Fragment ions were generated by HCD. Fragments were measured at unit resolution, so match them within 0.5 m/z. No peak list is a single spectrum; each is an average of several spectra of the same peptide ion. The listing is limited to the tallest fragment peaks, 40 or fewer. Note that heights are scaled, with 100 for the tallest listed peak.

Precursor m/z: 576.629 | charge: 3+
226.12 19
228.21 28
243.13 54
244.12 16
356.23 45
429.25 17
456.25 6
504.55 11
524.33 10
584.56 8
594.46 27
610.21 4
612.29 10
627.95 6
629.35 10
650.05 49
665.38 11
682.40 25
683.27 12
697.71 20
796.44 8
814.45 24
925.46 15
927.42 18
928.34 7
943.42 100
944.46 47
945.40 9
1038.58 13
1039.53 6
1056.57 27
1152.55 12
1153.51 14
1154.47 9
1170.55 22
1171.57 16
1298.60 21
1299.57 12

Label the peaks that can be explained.
429.25 = b3 +QYH; 629.35 = b5 +LS; 814.45 = b7 +AN; 943.42 = b8 +E; 1056.57 = b9 +I; 1170.55 = b10 +N; 1298.60 = b11 +Q; 650.05 = b11^2; 524.33 = b4-H2O; 612.29 = b5-NH3; 682.40 = b6-H2O; 796.44 = b7-H2O; 925.46 = b8-H2O; 1038.58 = b9-H2O; 1152.55 = b10-H2O; 683.27 = b6-H2O M+1; 944.46 = b8 M+1; 1171.57 = b10 M+1

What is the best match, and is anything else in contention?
{"QYHLSANEINQIINA": 0.99}

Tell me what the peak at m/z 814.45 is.
m/z 814.45 is labelled b7, which refers to the first 7 residues (QYHLSAN), charge 1+.

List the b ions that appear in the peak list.
b3, b5, b7, b8, b9, b10 and b11.